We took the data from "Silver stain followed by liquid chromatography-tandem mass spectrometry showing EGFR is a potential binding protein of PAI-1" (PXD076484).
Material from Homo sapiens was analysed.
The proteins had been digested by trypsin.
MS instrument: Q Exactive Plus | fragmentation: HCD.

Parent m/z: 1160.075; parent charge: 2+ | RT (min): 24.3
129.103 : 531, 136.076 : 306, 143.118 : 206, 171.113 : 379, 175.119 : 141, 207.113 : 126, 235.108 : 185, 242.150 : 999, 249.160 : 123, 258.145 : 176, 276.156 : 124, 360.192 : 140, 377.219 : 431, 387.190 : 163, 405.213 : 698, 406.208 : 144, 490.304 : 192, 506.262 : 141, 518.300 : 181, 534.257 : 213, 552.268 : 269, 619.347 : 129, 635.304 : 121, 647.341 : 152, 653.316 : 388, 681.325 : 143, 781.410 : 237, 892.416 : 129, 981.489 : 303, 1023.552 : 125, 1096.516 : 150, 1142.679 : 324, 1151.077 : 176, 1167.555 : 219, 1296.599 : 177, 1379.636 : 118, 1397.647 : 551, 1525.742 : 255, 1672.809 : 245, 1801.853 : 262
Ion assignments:
  129.103 y1-H2O
  136.076 Y immonium
  143.118 a2
  171.113 b2
  207.113 AY-CO internal
  235.108 AY internal
  242.150 b3
  258.145 y2-H2O
  276.156 y2
  377.219 a4
  387.190 y3-H2O
  405.213 b4
  490.304 a5
  506.262 EFKT internal
  518.300 b5
  534.257 y4-H2O
  552.268 y4
  619.347 a6
  635.304 y5-H2O
  647.341 b6
  653.316 y5
  781.410 y6
  892.416 y15-H2O^2
  981.489 y8
  1023.552 b9
  1096.516 y9
  1151.077 prec-H2O^2
  1167.555 y10
  1296.599 y11
  1379.636 y12-H2O
  1397.647 y12
  1525.742 y13
  1672.809 y14
  1801.853 y15
Candidate: GIAYIEFKTEADAEKTFEEK, 0.99
Modified residues: none | Molecular formula: C105H159N23O36 | Monoisotopic mass: 2318.1318 Da | Explained intensity: 90% | Cleavages seen: 15 of 19 | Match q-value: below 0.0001 | Protein match: Nucleolin (NCL, P19338) | Location: 430-449 | Taxon: Homo sapiens | Measured neutral mass: 2318.135 Da